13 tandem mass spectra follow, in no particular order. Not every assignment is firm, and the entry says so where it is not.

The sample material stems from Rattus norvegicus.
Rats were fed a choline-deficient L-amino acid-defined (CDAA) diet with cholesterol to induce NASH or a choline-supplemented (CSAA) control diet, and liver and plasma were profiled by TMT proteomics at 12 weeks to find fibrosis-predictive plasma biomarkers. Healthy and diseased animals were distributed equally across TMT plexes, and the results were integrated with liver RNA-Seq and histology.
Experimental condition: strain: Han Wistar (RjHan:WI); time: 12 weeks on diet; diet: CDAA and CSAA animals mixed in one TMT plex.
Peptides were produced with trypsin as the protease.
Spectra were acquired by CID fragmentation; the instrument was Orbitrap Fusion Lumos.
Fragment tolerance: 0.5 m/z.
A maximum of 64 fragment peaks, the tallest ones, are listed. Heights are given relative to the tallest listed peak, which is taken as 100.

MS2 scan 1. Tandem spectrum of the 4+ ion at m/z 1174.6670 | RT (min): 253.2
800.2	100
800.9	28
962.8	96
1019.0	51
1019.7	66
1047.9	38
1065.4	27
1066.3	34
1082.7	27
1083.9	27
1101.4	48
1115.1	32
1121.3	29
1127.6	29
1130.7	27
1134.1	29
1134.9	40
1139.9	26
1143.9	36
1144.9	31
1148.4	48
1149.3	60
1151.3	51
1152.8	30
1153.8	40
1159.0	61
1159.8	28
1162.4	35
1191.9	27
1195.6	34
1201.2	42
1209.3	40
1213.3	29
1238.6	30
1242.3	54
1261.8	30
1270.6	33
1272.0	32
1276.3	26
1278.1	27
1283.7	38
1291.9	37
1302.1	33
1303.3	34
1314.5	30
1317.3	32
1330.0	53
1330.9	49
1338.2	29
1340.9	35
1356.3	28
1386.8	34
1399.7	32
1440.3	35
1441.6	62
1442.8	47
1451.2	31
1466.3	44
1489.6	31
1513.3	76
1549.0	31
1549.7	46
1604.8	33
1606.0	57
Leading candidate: [TMT6plex]-ATVN[Deamidated]GLWGK[TMT6plex]VNPVEIGAESLASLLIVYPWTQRYFSK[TMT6plex]
Confidence: 45%
Other contenders: [TMT6plex]-ATVNGLWGK[TMT6plex]VN[Deamidated]PVEIGAESLASLLIVYPWTQRYFSK[TMT6plex] [5%]
Explained peaks (top candidate): y10 = 1604.8, y18^2 = 1201.2, y21^2 = 1330.0, y23^2 = 1451.2, y25^2 = 1549.0, y26^2 = 1606.0, y29^3 = 1242.3, b11^2 = 800.9, b15^2 = 1019.7, b17^2 = 1083.9, b18^2 = 1148.4, b19^2 = 1191.9, b21^2 = 1283.7, b24^2 = 1440.3

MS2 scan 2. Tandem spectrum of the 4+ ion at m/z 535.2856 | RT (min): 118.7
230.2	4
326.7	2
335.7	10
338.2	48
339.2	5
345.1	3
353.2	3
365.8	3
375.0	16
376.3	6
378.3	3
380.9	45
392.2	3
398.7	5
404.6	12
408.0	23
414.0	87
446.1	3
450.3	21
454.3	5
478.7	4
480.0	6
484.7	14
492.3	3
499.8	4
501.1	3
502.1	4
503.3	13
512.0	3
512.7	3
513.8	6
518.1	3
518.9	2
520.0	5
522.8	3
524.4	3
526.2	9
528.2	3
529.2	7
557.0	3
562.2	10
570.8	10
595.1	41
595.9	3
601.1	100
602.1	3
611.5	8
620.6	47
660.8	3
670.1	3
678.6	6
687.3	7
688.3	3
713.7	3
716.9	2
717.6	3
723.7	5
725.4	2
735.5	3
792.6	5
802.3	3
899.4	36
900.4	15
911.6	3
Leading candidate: [TMT6plex]-SHTDIK[TMT6plex]VPDFSDYR
Confidence: 99%
Other contenders: none close
Protein: Cytochrome b-c1 complex subunit Rieske, mitochondrial (Uqcrfs1, P20788); Taxon: Rattus norvegicus
Explained peaks: y2 = 338.2, y5 = 687.3, y6 = 802.3, y7 = 899.4, y7^2 = 450.3, y8^2 = 499.8, y11^2 = 792.6, y13^2 = 911.6, b2 = 454.3, b4^2 = 335.7, b6^2 = 570.8, b7^2 = 620.6, b7^3 = 414.0, b12^3 = 601.1, y5 13C = 688.3, y7 13C = 900.4

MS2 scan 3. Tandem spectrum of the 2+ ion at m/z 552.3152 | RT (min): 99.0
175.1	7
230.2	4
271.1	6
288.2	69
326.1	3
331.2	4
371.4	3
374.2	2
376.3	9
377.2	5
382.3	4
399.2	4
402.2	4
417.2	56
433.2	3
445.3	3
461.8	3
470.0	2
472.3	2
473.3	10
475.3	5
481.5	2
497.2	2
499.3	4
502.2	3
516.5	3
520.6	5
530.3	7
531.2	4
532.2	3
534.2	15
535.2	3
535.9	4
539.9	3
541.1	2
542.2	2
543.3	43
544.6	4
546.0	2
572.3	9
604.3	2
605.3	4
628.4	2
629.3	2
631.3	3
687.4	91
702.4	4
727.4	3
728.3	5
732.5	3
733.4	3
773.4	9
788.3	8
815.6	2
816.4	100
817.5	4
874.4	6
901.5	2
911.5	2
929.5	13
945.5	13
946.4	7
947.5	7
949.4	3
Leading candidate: [TMT6plex]-TAAVDELR
Confidence: 99%
Other contenders: none close
Protein: Peroxisomal trans-2-enoyl-CoA reductase (Pecr, Q9WVK3); Taxon: Rattus norvegicus
Explained peaks: y1 = 175.1, y2 = 288.2, y3 = 417.2, y5 = 631.3, y6 = 702.4, y7 = 773.4, b1 = 331.2, b2 = 402.2, b3 = 473.3, b4 = 572.3, b5 = 687.4, b6 = 816.4, b7 = 929.5, y2-17 = 271.1, y3-18 = 399.2, b7-18 = 911.5, a2 = 374.2, a3 = 445.3, a7 = 901.5, prec-18^2 = 543.3, b6 13C = 817.5

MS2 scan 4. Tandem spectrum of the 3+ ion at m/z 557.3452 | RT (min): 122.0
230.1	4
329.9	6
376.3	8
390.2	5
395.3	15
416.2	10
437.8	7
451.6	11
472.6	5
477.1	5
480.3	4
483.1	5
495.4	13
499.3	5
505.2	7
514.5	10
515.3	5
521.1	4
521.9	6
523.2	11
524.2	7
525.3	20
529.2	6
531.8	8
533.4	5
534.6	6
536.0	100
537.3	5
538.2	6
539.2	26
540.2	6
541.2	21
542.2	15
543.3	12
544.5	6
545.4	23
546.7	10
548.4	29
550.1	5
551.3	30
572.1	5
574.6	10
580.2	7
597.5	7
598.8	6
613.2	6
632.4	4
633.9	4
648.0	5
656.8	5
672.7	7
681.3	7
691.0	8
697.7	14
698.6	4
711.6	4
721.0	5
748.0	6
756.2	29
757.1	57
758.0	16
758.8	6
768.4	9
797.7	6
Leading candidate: [TMT6plex]-K[TMT6plex]AMLSTGFK[TMT6plex]
Confidence: 99%
Other contenders: none close
Explained peaks: y1 = 376.3, y2 = 523.2, y3 = 580.2, y4 = 681.3, y5 = 768.4, b3^2 = 395.3, b4^2 = 451.6, b5^2 = 495.4, b7^2 = 574.6, prec-18^3 = 551.3

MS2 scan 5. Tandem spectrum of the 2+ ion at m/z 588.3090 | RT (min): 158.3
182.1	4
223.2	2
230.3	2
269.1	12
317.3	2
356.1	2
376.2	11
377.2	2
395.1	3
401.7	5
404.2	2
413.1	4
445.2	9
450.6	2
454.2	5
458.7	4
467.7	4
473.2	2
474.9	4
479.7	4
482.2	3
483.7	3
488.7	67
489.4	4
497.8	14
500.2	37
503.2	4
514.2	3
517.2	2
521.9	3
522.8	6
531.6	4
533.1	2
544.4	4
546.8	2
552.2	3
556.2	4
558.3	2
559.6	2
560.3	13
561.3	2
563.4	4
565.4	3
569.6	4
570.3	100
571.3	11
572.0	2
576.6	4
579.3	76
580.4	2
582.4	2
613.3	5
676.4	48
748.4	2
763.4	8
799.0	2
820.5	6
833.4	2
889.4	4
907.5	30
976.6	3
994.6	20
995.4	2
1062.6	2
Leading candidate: [TMT6plex]-GYLISGSSY
Confidence: 99%
Other contenders: none close
Protein: Cullin-associated NEDD8-dissociated protein 1 (Cand1, P97536); Taxon: Rattus norvegicus
Explained peaks: y1 = 182.1, y2 = 269.1, y3 = 356.1, y4 = 413.1, y5 = 500.2, y6 = 613.3, b3 = 563.4, b4 = 676.4, b5 = 763.4, b6 = 820.5, b7 = 907.5, b8 = 994.6, y4-18 = 395.1, y5-18 = 482.2, b8-18 = 976.6, prec-18^2 = 579.3, b8 13C = 995.4

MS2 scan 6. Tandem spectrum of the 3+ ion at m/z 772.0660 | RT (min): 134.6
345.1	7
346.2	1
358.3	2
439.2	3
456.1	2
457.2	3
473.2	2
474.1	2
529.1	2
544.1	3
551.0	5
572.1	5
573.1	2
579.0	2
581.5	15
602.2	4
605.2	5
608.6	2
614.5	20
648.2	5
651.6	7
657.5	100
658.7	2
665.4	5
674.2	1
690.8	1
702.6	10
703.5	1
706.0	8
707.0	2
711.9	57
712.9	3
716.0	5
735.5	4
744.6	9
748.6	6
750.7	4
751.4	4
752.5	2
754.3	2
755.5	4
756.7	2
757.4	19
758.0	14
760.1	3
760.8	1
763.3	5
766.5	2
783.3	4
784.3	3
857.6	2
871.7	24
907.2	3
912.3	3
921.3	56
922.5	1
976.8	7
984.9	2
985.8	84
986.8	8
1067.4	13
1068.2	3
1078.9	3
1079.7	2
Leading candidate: [TMT6plex]-TRLEAYHTQTTPLVEYY
Confidence: 99%
Other contenders: none close
Protein: Adenylate kinase 2, mitochondrial (Ak2, P29410); Taxon: Rattus norvegicus
Explained peaks: y2 = 345.1, y12^2 = 758.0, b9^2 = 665.4, b10^2 = 716.0, b13^2 = 871.7, b13^3 = 581.5, b14^2 = 921.3, b14^3 = 614.5, b15^2 = 985.8, b15^3 = 657.5, b16^2 = 1067.4, b16^3 = 711.9, b11-18^2 = 757.4

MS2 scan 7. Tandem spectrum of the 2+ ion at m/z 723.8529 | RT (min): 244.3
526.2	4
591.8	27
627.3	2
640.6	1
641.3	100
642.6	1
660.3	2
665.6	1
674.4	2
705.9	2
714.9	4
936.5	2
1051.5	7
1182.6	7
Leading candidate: [TMT6plex]-YDVDTLDMVF
Confidence: 90%
Other contenders: none close
Protein: Catechol O-methyltransferase (Comt, P22734); Taxon: Rattus norvegicus
Explained peaks: b6 = 936.5, b7 = 1051.5, b8 = 1182.6, b8^2 = 591.8, prec-18^2 = 714.9

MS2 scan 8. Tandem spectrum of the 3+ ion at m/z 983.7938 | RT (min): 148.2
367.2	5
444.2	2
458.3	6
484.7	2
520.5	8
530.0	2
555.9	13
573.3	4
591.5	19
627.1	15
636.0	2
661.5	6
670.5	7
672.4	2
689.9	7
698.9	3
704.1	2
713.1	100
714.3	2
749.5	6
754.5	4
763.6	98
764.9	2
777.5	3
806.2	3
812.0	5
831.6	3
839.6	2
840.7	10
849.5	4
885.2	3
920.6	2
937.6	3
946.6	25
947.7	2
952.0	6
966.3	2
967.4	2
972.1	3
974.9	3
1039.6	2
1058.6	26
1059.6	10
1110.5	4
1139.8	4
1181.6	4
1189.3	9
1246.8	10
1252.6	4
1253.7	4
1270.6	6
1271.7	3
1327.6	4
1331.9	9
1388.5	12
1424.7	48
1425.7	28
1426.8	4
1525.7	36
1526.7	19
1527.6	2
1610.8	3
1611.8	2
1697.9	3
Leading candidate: [TMT6plex]-VDEHEEAAAASGEPGPDPC[Carbamidomethyl]EVDGLLR
Confidence: 99%
Other contenders: none close
Protein: Actin-related protein 2/3 complex subunit 5-like protein (Arpc5l, A1L108); Taxon: Rattus norvegicus
Explained peaks: y4 = 458.3, y6 = 672.4, y9 = 1058.6, y9^2 = 530.0, y11 = 1270.6, y11^2 = 636.0, y12 = 1327.6, y13 = 1424.7, y13^2 = 713.1, y14^2 = 777.5, y15 = 1610.8, y15^2 = 806.2, y16 = 1697.9, y16^2 = 849.5, y17^2 = 885.2, b2 = 444.2, b6^2 = 484.7, b7 = 1039.6, b7^2 = 520.5, b8 = 1110.5, b8^2 = 555.9, b9 = 1181.6, b9^2 = 591.5, b10^2 = 627.1, b11^2 = 670.5, b12^2 = 698.9, b13 = 1525.7, b13^2 = 763.6, b14^2 = 812.0, b17^2 = 946.6, b20^2 = 1139.8, b22^2 = 1246.8, b24^2 = 1331.9, b25^2 = 1388.5, b13-18^2 = 754.5, b17-18^2 = 937.6, b15^2 or y16-18^2 = 840.7, y23^2 or b21^2 = 1189.3, y9 13C = 1059.6, y11 13C = 1271.7, y13 13C = 1425.7, b13 13C = 1526.7, y15 13C = 1611.8

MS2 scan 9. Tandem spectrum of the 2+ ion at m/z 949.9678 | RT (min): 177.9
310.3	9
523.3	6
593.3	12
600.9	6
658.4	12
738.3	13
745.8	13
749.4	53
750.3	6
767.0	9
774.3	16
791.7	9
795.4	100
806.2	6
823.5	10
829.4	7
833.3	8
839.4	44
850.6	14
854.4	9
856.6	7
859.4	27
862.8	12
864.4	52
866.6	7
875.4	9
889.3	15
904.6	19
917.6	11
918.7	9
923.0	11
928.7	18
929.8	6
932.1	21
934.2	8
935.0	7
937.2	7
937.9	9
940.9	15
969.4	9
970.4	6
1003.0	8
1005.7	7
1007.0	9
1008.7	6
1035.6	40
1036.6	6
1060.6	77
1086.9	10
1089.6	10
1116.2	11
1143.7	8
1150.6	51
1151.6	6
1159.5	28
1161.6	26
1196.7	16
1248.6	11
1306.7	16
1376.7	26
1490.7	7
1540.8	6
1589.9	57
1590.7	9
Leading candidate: [TMT6plex]-ESFGVDPVTSQNVQY
Confidence: 99%
Other contenders: none close
Protein: [Pyruvate dehydrogenase (acetyl-transferring)] kinase isozyme 1, mitochondrial (Pdk1, Q63065); Taxon: Rattus norvegicus
Explained peaks: y2 = 310.3, y4 = 523.3, y6 = 738.3, y7 = 839.4, y9 = 1035.6, y10 = 1150.6, y12 = 1306.7, y14 = 1540.8, b3 = 593.3, b5 = 749.4, b6 = 864.4, b8 = 1060.6, b9 = 1161.6, b10 = 1248.6, b11 = 1376.7, b12 = 1490.7, b13 = 1589.9, b9-18 = 1143.7, prec-18^2 = 940.9, b5 13C = 750.3, y9 13C = 1036.6, y10 13C = 1151.6, b13 13C = 1590.7

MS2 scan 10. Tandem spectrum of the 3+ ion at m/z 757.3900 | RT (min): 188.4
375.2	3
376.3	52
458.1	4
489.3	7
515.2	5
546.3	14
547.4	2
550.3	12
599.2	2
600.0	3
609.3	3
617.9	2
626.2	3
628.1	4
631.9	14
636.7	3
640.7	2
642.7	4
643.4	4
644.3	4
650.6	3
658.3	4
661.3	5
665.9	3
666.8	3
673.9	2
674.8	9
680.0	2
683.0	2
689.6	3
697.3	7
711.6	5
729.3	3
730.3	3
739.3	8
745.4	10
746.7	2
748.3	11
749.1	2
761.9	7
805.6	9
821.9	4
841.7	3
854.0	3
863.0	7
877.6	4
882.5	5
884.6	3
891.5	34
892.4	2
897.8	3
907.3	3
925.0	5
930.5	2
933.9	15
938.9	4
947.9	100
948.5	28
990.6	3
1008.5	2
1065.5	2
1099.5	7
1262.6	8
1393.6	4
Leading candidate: [TMT6plex]-DELGLNK[Succinyl]YMESDGIK[TMT6plex]
Confidence: 90%
Other contenders: none close
Protein: Carbamoyl-phosphate synthase [ammonia], mitochondrial (Cps1, P07756); Taxon: Rattus norvegicus
Explained peaks: y1 = 376.3, y2 = 489.3, y3 = 546.3, y4 = 661.3, y5 = 748.3, y7 = 1008.5, b7 = 1099.5, b7^2 = 550.3, b8 = 1262.6, b8^2 = 631.9, b9 = 1393.6, b9^2 = 697.3, b10^2 = 761.9, b11^2 = 805.6, b12^2 = 863.0, b13^2 = 891.5, b14^2 = 947.9, y4-18 = 643.4, y5-18 = 730.3, b4-18 = 626.2, b5-18 = 739.3, y3 13C = 547.4

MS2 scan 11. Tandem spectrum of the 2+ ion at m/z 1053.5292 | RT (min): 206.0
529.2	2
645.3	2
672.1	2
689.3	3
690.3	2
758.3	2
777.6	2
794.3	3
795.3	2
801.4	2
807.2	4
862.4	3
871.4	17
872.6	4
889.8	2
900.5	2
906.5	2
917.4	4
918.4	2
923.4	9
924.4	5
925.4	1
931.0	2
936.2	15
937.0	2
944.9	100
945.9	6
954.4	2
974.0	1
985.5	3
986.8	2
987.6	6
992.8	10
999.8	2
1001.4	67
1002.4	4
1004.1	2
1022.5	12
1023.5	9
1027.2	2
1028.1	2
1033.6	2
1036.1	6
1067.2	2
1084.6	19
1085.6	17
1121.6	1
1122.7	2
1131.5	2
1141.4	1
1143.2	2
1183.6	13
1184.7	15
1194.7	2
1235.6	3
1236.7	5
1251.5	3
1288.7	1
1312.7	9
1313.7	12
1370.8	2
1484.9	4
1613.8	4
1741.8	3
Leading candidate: [TMT6plex]-LGEDNINVVEGNEQFIS
Confidence: 90%
Other contenders: none close
Protein: Serine protease 1 (PRSS1, P00760); Taxon: Bos taurus
Explained peaks: y7 = 794.3, y8 = 923.4, y9 = 1022.5, y11 = 1235.6, b6 = 871.4, b7 = 985.5, b8 = 1084.6, b9 = 1183.6, b10 = 1312.7, y7 13C = 795.3, b6 13C = 872.6, y8 13C = 924.4, y9 13C = 1023.5

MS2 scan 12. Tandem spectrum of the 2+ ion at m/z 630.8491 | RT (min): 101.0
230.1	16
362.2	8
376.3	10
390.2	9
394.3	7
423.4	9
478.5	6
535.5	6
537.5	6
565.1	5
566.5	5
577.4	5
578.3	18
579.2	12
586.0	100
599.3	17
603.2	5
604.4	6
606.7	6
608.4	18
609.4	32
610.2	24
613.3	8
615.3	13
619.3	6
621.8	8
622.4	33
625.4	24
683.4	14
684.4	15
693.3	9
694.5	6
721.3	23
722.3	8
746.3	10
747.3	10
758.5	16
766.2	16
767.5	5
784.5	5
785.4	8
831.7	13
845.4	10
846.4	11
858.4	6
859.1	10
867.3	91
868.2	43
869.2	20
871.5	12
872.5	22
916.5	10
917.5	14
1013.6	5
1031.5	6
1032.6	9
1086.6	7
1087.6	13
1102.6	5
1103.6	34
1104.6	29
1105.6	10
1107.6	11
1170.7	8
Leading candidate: [TMT6plex]-C[Carbamidomethyl]STPAVALGR
Confidence: 99%
Other contenders: none close
Explained peaks: y6 = 586.0, y7 = 683.4, y8 = 784.5, y9 = 871.5, b1 = 390.2, b3 = 578.3, b5 = 746.3, b6 = 845.4, b7 = 916.5, b9 = 1086.6, y8-17 = 767.5, a1 = 362.2, prec-18^2 = 621.8

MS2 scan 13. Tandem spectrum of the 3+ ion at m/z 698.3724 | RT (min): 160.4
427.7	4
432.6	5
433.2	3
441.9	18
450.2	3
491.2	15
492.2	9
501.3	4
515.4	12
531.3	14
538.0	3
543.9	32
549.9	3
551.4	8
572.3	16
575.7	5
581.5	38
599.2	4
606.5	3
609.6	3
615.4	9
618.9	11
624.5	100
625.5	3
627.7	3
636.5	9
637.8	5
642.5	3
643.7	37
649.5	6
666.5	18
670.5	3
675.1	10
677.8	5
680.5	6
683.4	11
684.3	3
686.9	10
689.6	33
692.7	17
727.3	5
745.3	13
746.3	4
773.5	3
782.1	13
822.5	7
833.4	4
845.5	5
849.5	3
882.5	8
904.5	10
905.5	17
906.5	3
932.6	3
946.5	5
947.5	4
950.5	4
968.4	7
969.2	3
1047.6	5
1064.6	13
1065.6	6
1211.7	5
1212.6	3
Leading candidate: [TMT6plex]-EGDLTHFNQK[TMT6plex]LEGF
Confidence: 80%
Other contenders: none close
Explained peaks: y5 = 822.5, y6 = 950.5, y7 = 1064.6, y8 = 1211.7, y8^2 = 606.5, y9^2 = 675.1, y11^2 = 782.1, b3 = 531.3, b5 = 745.3, b6 = 882.5, b6^2 = 441.9, b7^2 = 515.4, b8^2 = 572.3, b9^2 = 636.5, b10^3 = 543.9, b11^3 = 581.5, b12^3 = 624.5, b13^3 = 643.7, y6-18 = 932.6, prec-18^3 = 692.7, b5 13C = 746.3, y7 13C = 1065.6, y8 13C = 1212.6